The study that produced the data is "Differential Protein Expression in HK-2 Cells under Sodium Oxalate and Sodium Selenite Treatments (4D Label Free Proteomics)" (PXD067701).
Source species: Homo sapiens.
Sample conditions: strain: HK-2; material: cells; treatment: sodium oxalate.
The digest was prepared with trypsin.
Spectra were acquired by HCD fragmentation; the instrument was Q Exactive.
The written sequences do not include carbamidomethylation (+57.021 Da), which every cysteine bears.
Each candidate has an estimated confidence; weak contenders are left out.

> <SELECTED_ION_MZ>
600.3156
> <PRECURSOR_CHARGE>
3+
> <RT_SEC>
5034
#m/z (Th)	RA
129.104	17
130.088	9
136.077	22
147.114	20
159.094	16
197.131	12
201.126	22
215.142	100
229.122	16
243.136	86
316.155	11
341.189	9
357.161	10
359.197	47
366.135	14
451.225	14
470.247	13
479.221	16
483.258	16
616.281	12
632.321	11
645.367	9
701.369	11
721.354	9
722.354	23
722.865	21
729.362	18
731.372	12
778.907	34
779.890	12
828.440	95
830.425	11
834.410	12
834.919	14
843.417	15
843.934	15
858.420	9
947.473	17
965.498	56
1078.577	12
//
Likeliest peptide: IELSDYIHPVCLPDK (99%)
Modified residues: only the fixed ones
Error: +15.5 ppm
Species: Bos taurus
Neutral mass: 1797.925 Da
Specificity: one end was not made by the enzyme
Residues whose order the peaks leave open: S4-Y6, C11-L12, P13-D14
Peak annotations: y1 (147.11), y3 (359.20), y5 (632.32), y6 (731.37), y7 (828.44), y8 (965.50), y8²⁺ (483.26), y9 (1078.58), y12²⁺ (722.35), y13²⁺ (778.91), y14²⁺ (843.42), b2 (243.14), b6 (721.35), b7 (834.41), y1-H2O (129.10), y1-NH3 (130.09), y3-H2O (341.19), y8-H2O (947.47), y14-NH3²⁺ (834.92), a2 (215.14), int(PV) (197.13), int(LS) (201.13), int(LSD) (316.16), int(PVC) (357.16), int(SDY) (366.14), int(PVCL) (470.25), int(LSDY) (479.22), Y immonium (136.08)